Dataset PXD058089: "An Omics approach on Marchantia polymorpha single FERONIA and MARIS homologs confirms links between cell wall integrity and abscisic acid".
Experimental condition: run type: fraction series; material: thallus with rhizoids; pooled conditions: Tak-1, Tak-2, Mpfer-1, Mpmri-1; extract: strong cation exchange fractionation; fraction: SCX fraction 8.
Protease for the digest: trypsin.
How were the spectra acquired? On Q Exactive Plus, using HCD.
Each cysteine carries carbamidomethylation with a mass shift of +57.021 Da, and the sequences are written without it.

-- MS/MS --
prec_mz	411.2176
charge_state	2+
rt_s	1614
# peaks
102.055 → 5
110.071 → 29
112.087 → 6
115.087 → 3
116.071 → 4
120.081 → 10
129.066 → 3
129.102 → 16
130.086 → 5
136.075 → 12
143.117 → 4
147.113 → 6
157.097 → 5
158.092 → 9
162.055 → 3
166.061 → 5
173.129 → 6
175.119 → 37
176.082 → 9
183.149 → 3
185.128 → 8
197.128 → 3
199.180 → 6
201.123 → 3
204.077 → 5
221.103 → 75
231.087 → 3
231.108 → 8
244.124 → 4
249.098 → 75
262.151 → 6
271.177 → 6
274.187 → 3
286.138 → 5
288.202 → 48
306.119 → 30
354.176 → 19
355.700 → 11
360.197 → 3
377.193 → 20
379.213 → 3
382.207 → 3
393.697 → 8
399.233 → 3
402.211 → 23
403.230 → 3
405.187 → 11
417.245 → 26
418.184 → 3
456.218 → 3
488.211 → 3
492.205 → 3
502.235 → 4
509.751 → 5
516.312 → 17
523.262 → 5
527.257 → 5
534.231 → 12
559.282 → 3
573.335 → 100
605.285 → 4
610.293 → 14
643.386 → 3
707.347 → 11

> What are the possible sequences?
1) (-17.03)-QHGVEIR [0.99]

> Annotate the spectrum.
- 175.119: y1
- 288.202: y2
- 417.245: y3
- 516.312: y4
- 573.335: y5
- 355.700: y6++
- 249.098: b2
- 306.119: b3
- 405.187: b4
- 534.231: b5
- 158.092: y1-NH3
- 271.177: y2-NH3
- 399.233: y3-H2O
- 231.087: b2-H2O
- 221.103: a2
- 377.193: a4
- 402.211: p-H2O++
- 129.102: internal GV-CO
- 157.097: internal GV
- 286.138: internal GVE
- 102.055: imm E
- 110.071: imm H
- 112.087: imm R-NH3

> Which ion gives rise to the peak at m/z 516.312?
The m/z 516.312 peak is y4, meaning the last 4 residues (VEIR), charge 1+.